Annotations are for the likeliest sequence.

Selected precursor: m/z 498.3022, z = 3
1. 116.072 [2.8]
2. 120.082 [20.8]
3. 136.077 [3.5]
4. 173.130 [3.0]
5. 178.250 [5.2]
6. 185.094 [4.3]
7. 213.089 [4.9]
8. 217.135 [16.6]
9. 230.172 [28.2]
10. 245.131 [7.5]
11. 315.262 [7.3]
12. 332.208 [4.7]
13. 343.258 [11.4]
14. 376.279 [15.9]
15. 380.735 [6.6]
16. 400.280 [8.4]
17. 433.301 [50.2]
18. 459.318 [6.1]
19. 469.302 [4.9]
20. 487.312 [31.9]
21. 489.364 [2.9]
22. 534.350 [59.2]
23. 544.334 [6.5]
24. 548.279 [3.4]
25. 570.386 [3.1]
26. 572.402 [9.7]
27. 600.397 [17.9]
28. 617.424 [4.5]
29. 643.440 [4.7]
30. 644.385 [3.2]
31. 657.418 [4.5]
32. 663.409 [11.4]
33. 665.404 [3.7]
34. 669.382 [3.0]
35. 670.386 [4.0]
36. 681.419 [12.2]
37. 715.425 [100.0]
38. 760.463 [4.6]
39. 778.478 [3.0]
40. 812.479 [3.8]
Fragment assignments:
715.425	b5
534.350	y3
433.301	y2
487.312	b3
230.172	cleaved tag
120.082	F immonium
600.397	b4
217.135	PF-28 internal
376.279	y1
681.419	y4
663.409	y4-18
343.258	b1
572.402	a4
400.280	b2
245.131	PF internal
315.262	a1
380.735	y5-18^2
459.318	a3
469.302	b3-18
213.089	DP internal
332.208	y4-18^2
760.463	y5-18
185.094	DP-28 internal
812.479	b6
778.478	y5
Peptide call: (tmt)-IGSLDPFTGK(tmt) (very strong)
Mods: a TMT 6/10/11-plex tag on the N-terminus and a TMT 6/10/11-plex tag on K10
Molecular formula: C63[13C]8H115N13[15N]2O19
Precursor error: +9.7 ppm
Intensity explained: 89%
Backbone bonds with an ion: 9 of 9
Source protein: DEAD/DEAH box helicase domain protein (Dhaf_0631, B8FV51)
Organism: Desulfitobacterium hafniense
Neutral mass: 1491.885 Da

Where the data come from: The sample was prepared from Desulfitobacterium hafniense DCB-2. Recorded for this sample: strain: DCB-2; material: cells; extract: OFF-Gel peptide fraction; fraction: 06. The digesting enzyme was trypsin. Run on Orbitrap Fusion Lumos, fragmented with HCD.